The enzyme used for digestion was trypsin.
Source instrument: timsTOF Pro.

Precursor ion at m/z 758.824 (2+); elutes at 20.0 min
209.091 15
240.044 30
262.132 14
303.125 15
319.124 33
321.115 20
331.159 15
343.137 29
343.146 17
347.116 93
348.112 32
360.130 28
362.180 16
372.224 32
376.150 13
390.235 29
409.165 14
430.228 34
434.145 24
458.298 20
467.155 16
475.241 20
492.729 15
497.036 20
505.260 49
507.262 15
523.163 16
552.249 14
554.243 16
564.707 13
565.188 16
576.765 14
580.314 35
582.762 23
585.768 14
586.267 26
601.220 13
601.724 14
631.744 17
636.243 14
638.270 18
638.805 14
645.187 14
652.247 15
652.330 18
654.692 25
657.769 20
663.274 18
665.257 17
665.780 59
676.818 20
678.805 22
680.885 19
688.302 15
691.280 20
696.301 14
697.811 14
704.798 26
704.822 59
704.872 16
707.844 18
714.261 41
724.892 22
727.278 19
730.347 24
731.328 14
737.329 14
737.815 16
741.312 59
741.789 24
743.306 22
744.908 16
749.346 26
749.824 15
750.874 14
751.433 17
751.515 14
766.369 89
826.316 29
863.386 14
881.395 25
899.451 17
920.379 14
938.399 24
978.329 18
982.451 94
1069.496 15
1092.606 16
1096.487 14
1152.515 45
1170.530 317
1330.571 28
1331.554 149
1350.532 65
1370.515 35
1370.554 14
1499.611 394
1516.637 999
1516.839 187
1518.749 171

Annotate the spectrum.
[(390.235, "y3 +KDK"), (505.260, "y4 +D"), (652.330, "y5 +F"), (766.369, "y6 +N"), (881.395, "y7 +D"), (982.451, "y8 +T"), (1170.530, "y10 +ST"), (585.768, "y10(2+)"), (1330.571, "y11 +C[Carbamidomethyl]"), (665.780, "y11(2+)"), (347.116, "b2 +WC[Carbamidomethyl]"), (434.145, "b3 +S"), (636.243, "b5 +TT"), (1370.515, "b11"), (372.224, "y3-H2O"), (749.346, "y6-NH3"), (863.386, "y7-H2O"), (1152.515, "y10-H2O"), (576.765, "y10-H2O(2+)"), (319.124, "a2"), (749.824, "prec-H2O(2+)"), (1516.637, "prec")]

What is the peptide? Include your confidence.
WC[Carbamidomethyl]STTDNFDKDK - confident

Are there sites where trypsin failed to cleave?
1 skipped, after K10.

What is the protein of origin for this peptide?
Matrix metalloproteinase-9 (LOC110492670, A0A8C7PBU9, Oncorhynchus mykiss), residues 318 to 329; the same sequence is also encoded elsewhere (other genes: 2).